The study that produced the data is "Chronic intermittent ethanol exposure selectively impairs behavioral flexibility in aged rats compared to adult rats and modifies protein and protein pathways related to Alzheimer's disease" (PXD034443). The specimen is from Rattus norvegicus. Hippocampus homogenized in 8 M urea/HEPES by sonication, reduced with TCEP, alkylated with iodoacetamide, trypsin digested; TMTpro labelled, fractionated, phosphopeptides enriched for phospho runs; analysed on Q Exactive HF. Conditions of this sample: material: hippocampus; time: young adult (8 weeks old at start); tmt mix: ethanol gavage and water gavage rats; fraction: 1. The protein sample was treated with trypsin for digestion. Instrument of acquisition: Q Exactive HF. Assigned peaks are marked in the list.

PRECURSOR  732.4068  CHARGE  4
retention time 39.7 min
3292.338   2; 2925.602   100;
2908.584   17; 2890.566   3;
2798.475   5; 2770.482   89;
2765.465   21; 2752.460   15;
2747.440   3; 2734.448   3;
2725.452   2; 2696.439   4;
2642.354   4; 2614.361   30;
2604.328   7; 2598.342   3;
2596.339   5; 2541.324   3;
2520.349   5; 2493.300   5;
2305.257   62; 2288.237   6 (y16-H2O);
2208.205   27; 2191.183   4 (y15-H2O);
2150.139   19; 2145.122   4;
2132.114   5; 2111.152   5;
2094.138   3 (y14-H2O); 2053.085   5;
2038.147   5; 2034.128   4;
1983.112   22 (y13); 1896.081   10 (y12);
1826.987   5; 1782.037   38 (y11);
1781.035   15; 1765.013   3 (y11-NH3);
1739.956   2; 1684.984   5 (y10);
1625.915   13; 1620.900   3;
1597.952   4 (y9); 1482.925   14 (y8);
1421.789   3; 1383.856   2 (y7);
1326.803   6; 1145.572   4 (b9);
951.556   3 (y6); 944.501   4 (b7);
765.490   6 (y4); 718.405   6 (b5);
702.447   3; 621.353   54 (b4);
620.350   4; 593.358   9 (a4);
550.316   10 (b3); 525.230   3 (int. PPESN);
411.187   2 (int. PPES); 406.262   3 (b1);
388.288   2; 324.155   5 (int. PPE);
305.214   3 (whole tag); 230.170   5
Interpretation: (tmtpro)-TSGAPPESNPSDVK(tmtpro)GEGTRK(tmtpro) [99%]
Monoisotopic mass: 2925.5977 Da
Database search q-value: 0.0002
From protein: Neurofascin (Nfasc, P97685)
Taxon: Rattus norvegicus
Measured neutral mass: 2925.598 Da